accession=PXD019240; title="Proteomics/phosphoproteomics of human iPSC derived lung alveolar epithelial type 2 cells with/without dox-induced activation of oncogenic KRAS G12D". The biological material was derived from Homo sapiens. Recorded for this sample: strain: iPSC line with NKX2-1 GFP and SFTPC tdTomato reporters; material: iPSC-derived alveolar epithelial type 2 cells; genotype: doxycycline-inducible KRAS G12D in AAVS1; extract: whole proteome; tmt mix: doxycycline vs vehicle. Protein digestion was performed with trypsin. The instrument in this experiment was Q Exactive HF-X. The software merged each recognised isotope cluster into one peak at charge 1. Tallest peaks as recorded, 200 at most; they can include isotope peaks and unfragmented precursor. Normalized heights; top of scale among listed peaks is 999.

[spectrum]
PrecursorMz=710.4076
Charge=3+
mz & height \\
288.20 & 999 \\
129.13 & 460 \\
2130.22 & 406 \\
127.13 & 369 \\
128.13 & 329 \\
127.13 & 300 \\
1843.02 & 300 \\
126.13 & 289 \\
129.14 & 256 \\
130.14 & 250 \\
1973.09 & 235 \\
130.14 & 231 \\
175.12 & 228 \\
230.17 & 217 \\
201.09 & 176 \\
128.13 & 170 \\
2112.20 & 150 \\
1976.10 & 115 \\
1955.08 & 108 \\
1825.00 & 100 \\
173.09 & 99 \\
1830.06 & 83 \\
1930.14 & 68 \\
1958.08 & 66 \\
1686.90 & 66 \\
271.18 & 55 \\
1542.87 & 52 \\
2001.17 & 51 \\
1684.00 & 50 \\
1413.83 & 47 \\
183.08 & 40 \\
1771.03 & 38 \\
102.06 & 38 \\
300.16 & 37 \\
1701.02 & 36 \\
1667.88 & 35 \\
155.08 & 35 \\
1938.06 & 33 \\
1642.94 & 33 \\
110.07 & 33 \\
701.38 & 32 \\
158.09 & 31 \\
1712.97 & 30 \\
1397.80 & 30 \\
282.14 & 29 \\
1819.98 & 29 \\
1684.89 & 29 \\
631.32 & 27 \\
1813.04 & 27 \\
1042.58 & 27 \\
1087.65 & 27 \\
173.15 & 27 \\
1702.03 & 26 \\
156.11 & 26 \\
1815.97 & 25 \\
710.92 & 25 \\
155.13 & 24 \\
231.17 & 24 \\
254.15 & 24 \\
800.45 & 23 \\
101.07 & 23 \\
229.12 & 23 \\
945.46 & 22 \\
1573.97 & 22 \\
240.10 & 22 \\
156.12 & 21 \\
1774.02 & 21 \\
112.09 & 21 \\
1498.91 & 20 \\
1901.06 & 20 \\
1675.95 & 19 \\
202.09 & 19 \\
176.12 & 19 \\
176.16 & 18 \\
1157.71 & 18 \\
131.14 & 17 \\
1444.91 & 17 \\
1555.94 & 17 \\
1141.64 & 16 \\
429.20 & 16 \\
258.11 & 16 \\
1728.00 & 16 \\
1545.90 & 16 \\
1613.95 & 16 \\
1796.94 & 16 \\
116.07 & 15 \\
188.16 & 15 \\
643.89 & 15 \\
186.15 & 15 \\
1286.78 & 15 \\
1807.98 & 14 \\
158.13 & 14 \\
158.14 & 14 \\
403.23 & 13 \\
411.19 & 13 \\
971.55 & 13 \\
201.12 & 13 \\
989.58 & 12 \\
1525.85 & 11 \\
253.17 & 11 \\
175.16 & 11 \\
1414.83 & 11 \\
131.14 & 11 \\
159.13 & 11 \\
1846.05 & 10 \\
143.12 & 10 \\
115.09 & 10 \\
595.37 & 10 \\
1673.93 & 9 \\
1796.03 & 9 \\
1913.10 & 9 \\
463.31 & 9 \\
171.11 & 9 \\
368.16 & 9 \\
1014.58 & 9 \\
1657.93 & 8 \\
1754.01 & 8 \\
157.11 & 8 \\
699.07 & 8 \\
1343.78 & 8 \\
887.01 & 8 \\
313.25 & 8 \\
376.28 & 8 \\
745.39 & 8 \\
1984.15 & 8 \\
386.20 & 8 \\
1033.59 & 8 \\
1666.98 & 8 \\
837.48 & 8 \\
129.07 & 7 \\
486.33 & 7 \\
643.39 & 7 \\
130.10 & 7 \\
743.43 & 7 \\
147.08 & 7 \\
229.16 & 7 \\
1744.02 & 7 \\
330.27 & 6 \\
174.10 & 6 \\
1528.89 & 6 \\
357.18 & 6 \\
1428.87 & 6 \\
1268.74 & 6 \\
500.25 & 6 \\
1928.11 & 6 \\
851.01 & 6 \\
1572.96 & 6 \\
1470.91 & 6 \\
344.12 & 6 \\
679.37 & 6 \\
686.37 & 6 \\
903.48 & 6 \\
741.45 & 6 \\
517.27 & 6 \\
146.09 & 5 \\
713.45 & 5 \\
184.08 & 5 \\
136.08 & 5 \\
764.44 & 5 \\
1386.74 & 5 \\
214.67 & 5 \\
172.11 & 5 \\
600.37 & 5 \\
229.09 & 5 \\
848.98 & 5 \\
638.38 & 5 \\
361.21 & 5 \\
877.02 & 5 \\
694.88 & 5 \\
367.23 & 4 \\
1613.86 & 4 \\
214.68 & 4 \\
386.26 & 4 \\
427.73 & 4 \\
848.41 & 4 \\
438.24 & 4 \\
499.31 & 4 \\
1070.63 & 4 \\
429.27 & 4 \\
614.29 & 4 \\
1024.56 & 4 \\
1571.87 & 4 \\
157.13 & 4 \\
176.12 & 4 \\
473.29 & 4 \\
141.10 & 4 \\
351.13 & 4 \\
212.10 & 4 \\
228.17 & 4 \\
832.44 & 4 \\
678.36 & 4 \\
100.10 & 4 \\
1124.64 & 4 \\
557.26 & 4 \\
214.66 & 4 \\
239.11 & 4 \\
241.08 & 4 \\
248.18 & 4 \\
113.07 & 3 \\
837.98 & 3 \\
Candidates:
* EAVEQQK[TMT6plex]VK[TMT6plex]NNDLR 0.99
Modifications: a TMT 6/10/11-plex tag on K7 and a TMT 6/10/11-plex tag on K9
Chemical formula: C85[13C]8H159N25[15N]2O29
Monoisotopic mass: 2128.2006 Da
Precursor error: +0.2 ppm
Explained intensity: 65%
Organism: Homo sapiens
Measured neutral mass: 2128.201 Da
Order taken from the database: E1-A2
Assigned peaks:
- Imm-Q, 101.07
- a1, 102.06
- Imm-R-17, 112.09
- tag reporter, 126.13
- tag reporter, 127.13
- tag reporter, 127.13
- tag reporter, 128.13
- tag reporter, 128.13
- tag reporter, 129.13
- tag reporter, 129.14
- tag reporter, 130.14
- tag reporter, 130.14
- tag reporter, 131.14
- tag reporter, 131.14
- AV-28 internal, 143.12
- y1-18, 157.11
- y1-17, 158.09
- AV internal, 171.11
- a2, 173.09
- a2 M+1, 174.10
- y1, 175.12
- y1 M+1, 176.12
- b2-18, 183.08
- b2-18 M+1, 184.08
- b2, 201.09
- VE-28 internal, 201.12
- b2 M+1, 202.09
- NN internal, 229.09
- VE internal, 229.12
- whole tag, 230.17
- whole tag M+1, 231.17
- EQ-18 internal, 240.10
- EQ internal, 258.11
- y2-17, 271.18
- b3-18, 282.14
- y2, 288.20
- b3, 300.16
- NND internal, 344.12
- VEQ internal, 357.18
- y3-17, 386.20
- y3, 403.23
- b4-18, 411.19
- b4, 429.20
- QK[TMT6plex] internal, 486.33
- y4-17, 500.25
- y4, 517.27
- b5, 557.26
- y5-17, 614.29
- y5, 631.32
- K[TMT6plex]NND internal, 701.38
- QQK[TMT6plex]V internal, 713.45
- EQQK[TMT6plex] internal, 743.43
- y10(2+), 851.01
- y6-17, 971.55
- a7, 1014.58
- b7-18, 1024.56
- b7, 1042.58
- y7-17, 1070.63
- y7, 1087.65
- b8, 1141.64
- y8, 1444.91
- a9, 1470.91
- b9, 1498.91
- y9-17, 1555.94
- y9, 1572.96
- y10-17, 1684.00
- y10, 1701.02
- y10 M+1, 1702.03
- y11-17, 1813.04
- b12-17, 1825.00
- y11, 1830.06
- b13-17, 1938.06